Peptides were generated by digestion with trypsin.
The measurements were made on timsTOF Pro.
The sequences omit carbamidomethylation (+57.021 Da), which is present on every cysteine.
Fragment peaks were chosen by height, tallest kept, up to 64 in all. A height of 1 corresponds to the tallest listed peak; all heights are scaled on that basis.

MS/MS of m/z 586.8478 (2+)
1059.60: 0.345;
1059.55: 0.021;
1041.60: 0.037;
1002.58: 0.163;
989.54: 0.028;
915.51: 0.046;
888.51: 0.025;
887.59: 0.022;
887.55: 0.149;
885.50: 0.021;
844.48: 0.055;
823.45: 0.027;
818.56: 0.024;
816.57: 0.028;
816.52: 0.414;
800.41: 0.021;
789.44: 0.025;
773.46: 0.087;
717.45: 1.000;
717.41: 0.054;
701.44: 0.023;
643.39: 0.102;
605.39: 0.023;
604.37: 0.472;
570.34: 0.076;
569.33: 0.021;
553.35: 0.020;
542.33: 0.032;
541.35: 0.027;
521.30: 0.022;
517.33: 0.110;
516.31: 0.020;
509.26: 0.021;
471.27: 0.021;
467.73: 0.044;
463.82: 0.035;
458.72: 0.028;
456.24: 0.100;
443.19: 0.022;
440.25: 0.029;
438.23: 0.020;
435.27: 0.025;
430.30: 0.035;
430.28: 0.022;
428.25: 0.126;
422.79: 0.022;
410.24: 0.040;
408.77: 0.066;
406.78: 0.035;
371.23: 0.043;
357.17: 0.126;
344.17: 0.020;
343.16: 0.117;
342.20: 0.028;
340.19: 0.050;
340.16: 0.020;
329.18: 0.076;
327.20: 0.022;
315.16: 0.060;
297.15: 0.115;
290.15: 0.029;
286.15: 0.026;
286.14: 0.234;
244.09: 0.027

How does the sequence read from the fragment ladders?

The precursor m/z of 586.8478 at charge 2+ translates to a neutral mass of 1171.681 Da.

Stepping through the y ions from the C-terminus, beginning from water plus a proton (19.018):
y 430.30: +411.28 = a stretch that the mass alone does not identify
y 517.33: +87.03 = S
y 604.37: +87.04 = S
y 717.45: +113.08 = L/I
y 816.52: +99.07 = V
y 887.55: +71.03 = A
y 1002.58: +115.03 = D
y 1059.60: +57.02 = G
What remains between the final y ion and the whole peptide (MH+)? 113.09 = L/I

b ions read from the N-terminal end; the starting point is a proton (1.007):
b 286.14: +285.13 = a gap that may be E + R, or V + W (this step gives no order)
b 357.17: +71.03 = A
b 456.24: +99.07 = V
b 569.33: +113.09 = L/I
b 800.41: +231.08 = a gap that may be A + C(+57.02) (this step gives no order)
Step from the final b ion to the whole peptide (MH+ - H2O): 354.27 = a stretch that the mass alone does not identify

From b 800.41, y 430.30 and the neutral mass: 57.01 = G

Together the steps give LGDAVLSSG[354.27], with each open stretch written as its mass. L is written for L/I.

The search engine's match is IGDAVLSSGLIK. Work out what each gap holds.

354.27 Da is LIK, whose residues add up to 354.263.
The whole peptide comes to 1171.681 Da, against 1171.681 measured.

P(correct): 99%
Marked peaks: internal-GDA at 244.09 | b3 at 286.14 | a4 at 329.18 | internal-GDAV at 343.16 | b4 at 357.17 | internal-AVLS at 371.23 | a5 at 428.25 | y4 at 430.30 | b5 at 456.24 | y5 at 517.33 | y11-18(2+) at 521.30 | b6 at 569.33 | y6 at 604.37 | y7 at 717.45 | b9 at 800.41 | y8 at 816.52 | y9 at 887.55 | y10 at 1002.58 | y11-18 at 1041.60 | y11 at 1059.60